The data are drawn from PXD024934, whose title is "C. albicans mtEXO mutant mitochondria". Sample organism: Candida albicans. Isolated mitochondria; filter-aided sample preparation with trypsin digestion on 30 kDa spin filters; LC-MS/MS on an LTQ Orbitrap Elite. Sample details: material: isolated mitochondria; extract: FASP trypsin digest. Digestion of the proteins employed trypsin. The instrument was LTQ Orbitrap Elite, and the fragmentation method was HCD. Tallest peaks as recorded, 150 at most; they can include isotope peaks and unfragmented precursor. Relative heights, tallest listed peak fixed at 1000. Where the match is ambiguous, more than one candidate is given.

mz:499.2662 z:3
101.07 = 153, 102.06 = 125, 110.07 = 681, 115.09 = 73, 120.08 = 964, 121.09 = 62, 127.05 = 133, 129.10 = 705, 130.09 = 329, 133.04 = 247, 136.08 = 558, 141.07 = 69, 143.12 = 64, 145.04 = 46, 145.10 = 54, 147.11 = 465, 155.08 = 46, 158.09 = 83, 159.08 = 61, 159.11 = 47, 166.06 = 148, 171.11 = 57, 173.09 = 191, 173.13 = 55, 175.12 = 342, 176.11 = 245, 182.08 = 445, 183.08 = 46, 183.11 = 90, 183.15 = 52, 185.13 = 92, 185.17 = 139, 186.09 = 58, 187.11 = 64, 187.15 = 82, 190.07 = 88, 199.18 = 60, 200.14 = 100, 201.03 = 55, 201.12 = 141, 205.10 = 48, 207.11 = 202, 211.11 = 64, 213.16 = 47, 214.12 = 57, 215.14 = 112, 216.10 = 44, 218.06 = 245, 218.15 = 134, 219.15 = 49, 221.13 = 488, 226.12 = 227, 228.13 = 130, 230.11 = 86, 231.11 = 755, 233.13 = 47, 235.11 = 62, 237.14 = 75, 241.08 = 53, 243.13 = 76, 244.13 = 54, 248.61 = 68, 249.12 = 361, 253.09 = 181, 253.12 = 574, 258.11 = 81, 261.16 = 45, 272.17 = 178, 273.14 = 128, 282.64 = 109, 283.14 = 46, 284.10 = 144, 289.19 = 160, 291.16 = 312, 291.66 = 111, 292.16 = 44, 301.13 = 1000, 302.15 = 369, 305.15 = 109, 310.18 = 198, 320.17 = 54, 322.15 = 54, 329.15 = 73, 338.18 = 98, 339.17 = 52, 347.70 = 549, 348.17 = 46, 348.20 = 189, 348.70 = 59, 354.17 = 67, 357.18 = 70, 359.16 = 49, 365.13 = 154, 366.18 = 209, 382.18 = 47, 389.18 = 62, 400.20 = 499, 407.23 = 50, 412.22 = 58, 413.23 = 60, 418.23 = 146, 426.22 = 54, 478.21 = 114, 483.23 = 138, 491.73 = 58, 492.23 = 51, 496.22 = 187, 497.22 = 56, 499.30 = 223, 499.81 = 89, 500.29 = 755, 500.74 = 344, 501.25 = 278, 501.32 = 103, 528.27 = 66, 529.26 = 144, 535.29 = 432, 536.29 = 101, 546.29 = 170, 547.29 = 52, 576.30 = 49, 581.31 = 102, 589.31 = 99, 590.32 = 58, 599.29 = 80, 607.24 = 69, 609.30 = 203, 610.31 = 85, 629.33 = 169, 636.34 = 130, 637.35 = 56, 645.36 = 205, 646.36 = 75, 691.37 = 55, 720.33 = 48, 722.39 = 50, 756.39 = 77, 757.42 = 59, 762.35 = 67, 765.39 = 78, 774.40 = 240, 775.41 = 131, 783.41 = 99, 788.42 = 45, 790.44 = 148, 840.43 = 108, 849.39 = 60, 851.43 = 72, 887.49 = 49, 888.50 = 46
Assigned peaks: 147.11 is y1; 218.15 is y2; 289.19 is y3; 145.10 is y3++; 418.23 is y4; 546.29 is y5; 645.36 is y6; 774.40 is y7; 887.49 is y8; 253.09 is b2; 127.05 is b2++; 496.22 is b4; 248.61 is b4++; 609.30 is b5; 305.15 is b5++; 722.39 is b6; 851.43 is b7; 426.22 is b7++; 129.10 is y1-H2O; 130.09 is y1-NH3; 200.14 is y2-H2O; 201.12 is y2-NH3; 528.27 is y5-H2O; 529.26 is y5-NH3; 756.39 is y7-H2O; 478.21 is b4-H2O; 581.31 is a5; 329.15 is int. QEA; 339.17 is int. EVQ-H2O; 357.18 is int. EVQ; 359.16 is int. DKD; 101.07 is imm(Q); 102.06 is imm(E); 110.07 is imm(H); 497.22 is b4 isotope; 547.29 is y5 isotope; 610.31 is b5 isotope; 646.36 is y6 isotope; 775.41 is y7 isotope
Best hit: HDKDILEVQEAAK (confident, 99%)
Theoretical neutral mass: 1494.7678 Da
Matched intensity: 26%
Bonds covered: 10 of 12
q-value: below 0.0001
Protein match: Small ribosomal subunit protein uS8m (CAALFM_C202270CA, Q5ALN2)
Residues: 131-143
Protein's organism: Candida albicans
Neutral mass: 1494.777 Da
Order not fixed by the main ion series: H1-D2, K3-D4